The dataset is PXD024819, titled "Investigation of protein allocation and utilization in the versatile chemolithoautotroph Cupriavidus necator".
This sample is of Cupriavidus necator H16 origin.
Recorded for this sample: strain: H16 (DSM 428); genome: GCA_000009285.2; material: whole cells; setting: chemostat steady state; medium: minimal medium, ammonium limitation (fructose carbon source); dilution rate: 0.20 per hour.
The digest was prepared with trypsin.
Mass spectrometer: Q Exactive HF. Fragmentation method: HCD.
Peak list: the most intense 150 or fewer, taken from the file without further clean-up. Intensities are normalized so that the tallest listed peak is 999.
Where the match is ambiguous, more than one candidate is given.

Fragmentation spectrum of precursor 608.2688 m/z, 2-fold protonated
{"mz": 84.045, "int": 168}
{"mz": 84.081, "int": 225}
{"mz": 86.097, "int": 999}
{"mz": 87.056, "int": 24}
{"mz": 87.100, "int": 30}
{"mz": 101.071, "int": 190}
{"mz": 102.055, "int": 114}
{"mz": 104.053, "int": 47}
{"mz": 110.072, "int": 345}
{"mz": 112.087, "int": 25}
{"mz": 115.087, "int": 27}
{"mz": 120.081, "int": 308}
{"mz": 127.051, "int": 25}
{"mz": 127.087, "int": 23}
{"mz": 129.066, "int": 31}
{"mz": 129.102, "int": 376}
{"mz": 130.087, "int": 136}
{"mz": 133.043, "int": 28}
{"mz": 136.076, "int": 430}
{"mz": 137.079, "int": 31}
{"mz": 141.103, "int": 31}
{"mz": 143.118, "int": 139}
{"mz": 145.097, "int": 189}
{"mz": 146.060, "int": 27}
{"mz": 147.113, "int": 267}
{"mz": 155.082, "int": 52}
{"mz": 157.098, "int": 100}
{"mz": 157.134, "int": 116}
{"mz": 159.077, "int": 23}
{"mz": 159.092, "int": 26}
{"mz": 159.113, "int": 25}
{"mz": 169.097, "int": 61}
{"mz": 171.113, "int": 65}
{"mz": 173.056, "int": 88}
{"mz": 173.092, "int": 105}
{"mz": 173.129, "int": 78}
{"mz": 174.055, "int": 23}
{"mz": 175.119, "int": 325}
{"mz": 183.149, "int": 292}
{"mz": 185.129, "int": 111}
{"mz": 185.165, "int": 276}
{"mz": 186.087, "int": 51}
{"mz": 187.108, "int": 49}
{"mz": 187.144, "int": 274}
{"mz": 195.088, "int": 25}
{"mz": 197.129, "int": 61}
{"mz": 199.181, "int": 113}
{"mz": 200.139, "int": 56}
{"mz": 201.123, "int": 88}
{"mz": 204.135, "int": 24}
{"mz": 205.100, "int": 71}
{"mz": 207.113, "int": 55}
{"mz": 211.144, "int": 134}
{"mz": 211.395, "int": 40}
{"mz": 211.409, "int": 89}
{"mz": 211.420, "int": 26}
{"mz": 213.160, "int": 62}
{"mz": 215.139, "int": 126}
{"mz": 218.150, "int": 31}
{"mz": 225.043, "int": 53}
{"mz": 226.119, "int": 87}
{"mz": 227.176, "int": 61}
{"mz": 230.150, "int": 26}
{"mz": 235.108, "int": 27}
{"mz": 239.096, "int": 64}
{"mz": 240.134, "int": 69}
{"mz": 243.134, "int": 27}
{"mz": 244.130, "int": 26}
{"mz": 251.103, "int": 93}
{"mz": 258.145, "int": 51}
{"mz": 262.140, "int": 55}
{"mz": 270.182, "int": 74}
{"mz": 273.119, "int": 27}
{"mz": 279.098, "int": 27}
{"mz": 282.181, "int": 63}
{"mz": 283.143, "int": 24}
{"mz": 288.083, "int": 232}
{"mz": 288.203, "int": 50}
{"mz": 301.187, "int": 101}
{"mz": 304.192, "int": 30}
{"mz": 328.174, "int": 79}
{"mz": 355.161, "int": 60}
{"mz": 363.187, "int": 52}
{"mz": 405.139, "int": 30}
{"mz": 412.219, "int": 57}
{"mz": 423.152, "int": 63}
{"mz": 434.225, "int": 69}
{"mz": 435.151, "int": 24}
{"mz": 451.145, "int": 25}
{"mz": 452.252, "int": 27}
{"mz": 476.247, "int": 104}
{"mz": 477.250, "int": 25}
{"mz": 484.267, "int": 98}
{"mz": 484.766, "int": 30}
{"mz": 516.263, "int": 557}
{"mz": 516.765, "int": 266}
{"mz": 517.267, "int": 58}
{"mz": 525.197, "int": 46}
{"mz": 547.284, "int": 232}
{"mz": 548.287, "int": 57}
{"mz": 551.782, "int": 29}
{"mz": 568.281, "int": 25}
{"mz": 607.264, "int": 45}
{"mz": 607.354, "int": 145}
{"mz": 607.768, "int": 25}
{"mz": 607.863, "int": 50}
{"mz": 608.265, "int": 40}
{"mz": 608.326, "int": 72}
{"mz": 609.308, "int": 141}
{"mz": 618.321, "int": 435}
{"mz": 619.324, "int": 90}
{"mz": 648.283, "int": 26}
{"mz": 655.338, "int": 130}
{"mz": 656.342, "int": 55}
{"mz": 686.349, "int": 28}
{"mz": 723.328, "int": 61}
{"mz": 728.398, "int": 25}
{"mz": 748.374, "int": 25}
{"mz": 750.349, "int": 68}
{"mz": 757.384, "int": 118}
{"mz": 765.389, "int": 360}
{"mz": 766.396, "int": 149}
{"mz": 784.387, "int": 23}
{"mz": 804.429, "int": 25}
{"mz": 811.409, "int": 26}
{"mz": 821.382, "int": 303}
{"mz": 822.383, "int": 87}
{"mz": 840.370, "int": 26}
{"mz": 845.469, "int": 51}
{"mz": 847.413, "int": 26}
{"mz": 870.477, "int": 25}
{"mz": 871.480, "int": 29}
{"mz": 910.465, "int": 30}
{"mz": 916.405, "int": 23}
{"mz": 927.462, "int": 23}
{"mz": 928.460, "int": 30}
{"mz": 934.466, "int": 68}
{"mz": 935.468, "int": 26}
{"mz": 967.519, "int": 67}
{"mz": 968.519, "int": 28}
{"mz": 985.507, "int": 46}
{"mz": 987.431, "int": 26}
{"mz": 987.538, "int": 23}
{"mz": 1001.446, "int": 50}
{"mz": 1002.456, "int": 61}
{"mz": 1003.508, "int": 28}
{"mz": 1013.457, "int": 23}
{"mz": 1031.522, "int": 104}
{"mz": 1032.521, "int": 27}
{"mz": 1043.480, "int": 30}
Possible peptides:
  GDDYFAASVDR (almost certain)
Mods: none | Elemental formula: C52H74N14O20 | Source protein: Flagellin (fliC, Q0JYN2) | Organism: Cupriavidus necator | Termini: one end was not made by the enzyme
Ion assignments:
112.087  imm R-NH3
120.081  imm F
136.076  imm Y
137.079  imm Y iso1
173.056  b2
175.119  y1
240.134  int(ASV-H2O)
258.145  int(ASV)
273.119  y2-NH3
288.083  b3
423.152  a4
451.145  b4
476.247  y4
477.250  y4 iso1
547.284  y5
548.287  y5 iso1
608.265  precursor++
618.321  y6
619.324  y6 iso1
765.389  y7
766.396  y7 iso1
928.460  y8
1043.480  y9